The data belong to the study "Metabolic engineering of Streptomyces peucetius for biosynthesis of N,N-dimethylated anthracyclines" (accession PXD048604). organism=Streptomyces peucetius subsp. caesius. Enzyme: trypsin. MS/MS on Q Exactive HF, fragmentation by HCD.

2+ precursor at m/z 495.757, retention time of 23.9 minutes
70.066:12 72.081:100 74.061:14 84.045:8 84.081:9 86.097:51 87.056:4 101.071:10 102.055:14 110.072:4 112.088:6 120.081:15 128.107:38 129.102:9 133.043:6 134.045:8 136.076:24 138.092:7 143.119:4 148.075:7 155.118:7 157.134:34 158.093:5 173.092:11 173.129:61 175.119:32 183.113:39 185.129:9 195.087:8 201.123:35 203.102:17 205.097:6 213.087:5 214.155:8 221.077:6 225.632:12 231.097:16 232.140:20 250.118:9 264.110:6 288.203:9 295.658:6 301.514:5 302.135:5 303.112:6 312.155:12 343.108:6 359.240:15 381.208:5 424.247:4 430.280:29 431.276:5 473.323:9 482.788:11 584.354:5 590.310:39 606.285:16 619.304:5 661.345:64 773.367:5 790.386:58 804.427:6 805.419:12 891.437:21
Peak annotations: 175.12 = y1+; 288.20 = y2+; 359.24 = y3+; 430.28 = y4+; 590.31 = y5+; 295.66 = y5++; 661.35 = y6+; 790.39 = y7+; 891.44 = y8+; 201.12 = b2+; 158.09 = y1-NH3+; 773.37 = y7-NH3+; 183.11 = b2-H2O+; 312.16 = b3-H2O+; 173.13 = a2+; 157.13 = int. AL-CO; 185.13 = int. AL; 203.10 = int. TE-CO; 213.09 = int. TE-H2O; 231.10 = int. TE; 302.14 = int. TEA; 303.11 = int. AC[+57.0215]A; 72.08 = Imm-V; 74.06 = Imm-T; 84.05 = Imm-E-H2O; 86.10 = Imm-L/I; 102.06 = Imm-E; 112.09 = Imm-R-NH3; 133.04 = Imm-C(cam)
Call: VTEAC[+57.0215]AALR (99%)
Mods: carbamidomethylation on C5 | Calculated monoisotopic mass: 989.4964 Da | Matched intensity: 69% | Backbone bonds with an ion: 8 of 8 | Observed mass: 989.499 Da